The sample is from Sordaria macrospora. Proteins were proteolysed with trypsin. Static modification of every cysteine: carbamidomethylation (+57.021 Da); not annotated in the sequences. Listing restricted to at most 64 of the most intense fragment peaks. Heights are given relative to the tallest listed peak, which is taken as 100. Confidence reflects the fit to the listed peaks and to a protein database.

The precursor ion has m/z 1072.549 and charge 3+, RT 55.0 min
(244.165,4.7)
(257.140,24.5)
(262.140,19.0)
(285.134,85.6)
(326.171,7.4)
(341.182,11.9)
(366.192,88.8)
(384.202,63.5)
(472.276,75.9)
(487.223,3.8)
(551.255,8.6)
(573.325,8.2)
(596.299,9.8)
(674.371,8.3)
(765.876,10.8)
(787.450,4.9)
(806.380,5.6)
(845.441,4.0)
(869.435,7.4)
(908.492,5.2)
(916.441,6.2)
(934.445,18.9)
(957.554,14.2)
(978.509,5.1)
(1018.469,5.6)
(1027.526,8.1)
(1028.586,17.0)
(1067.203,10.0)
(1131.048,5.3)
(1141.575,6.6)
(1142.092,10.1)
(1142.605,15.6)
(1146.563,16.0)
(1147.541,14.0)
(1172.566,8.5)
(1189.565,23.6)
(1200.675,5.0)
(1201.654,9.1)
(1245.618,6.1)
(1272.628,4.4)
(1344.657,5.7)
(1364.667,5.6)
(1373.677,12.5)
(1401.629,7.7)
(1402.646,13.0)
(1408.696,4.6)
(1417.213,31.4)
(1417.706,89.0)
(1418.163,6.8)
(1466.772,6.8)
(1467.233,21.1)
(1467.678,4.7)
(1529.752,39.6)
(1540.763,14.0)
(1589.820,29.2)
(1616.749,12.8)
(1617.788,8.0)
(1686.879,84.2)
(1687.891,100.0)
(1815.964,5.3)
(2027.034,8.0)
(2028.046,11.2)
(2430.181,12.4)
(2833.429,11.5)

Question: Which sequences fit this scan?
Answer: HFVPTQSHPSAPDKPPYETAAGLLTTPLDK
Confidence: almost certain, 99%
Not ruled out: none

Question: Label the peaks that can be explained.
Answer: 257.140: a2; 262.140: y2; 285.134: b2; 326.171: int PLD; 341.182: int PDK; 366.192: b3-H2O; 384.202: b3; 472.276: y4; 551.255: b10-NH3 2+; 573.325: y5; 596.299: int PSAPDK; 674.371: y6; 787.450: y7; 916.441: b8-H2O; 934.445: b8; 957.554: y9; 1028.586: y10; 1141.575: y22 2+; 1172.566: b11-NH3; 1189.565: b11; 1200.675: y12; 1401.629: b13; 1529.752: b14; 1589.820: y15; 1686.879: y16; 1687.891: y16 isotope; 2027.034: y19; 2028.046: y19 isotope

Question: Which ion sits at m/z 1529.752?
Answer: The ion at m/z 1529.752 is b14, corresponding to the first 14 residues (HFVPTQSHPSAPDK), charge 1+.

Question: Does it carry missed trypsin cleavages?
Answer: Count: 0.

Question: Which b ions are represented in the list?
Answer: b2, b3, b8, b11, b13 and b14.